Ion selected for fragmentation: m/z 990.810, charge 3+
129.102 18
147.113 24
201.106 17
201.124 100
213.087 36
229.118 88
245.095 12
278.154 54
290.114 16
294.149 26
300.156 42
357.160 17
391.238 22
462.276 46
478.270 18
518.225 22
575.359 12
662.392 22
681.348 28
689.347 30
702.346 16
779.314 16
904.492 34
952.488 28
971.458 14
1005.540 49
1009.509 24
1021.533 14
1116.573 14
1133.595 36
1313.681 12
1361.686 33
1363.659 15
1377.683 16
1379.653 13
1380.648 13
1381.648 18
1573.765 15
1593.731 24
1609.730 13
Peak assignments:
129.10	y(1)-H2O
147.11	y(1)
201.12	a(2)
213.09	int(PD)
229.12	b(2)
245.10	int(PM[Oxidation])
278.15	y(2)
290.11	int(AW[Dioxidation])
300.16	b(3)
357.16	int(PMQ)
391.24	y(3)
462.28	y(4)
518.23	b(4)
575.36	y(5)
662.39	y(6)
681.35	y(12)++
702.35	b(6)
904.49	y(8)
952.49	b(8)
1005.54	y(9)
1009.51	b(9)
1116.57	y(10)-NH3
1133.60	y(10)
1361.69	y(12)
1379.65	b(13)-H2O
1380.65	b(13)-H2O M+1
1381.65	b(13)-H2O M+2
1573.77	y(14)
1609.73	b(15)
Possible sequences:
* DLAW[Dioxidation]IALHGPM[Oxidation]GSPDPMQTNQSIAIMK (65%)
* DLAW[Dioxidation]IALHGPMGSPDPM[Oxidation]QTNQSIAIMK (20%)
* none of these (15%)
Neutral mass: 2969.408 Da

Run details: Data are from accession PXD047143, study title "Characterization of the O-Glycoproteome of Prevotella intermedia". The sample comes from Prevotella intermedia ATCC 25611 = DSM 20706. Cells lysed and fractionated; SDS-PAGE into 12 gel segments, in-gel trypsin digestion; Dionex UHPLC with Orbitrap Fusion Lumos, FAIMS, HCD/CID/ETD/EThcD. Conditions of this sample: strain: ATCC 25611. Proteins were subjected to digestion with trypsin. Analysis was carried out on Orbitrap Fusion Lumos.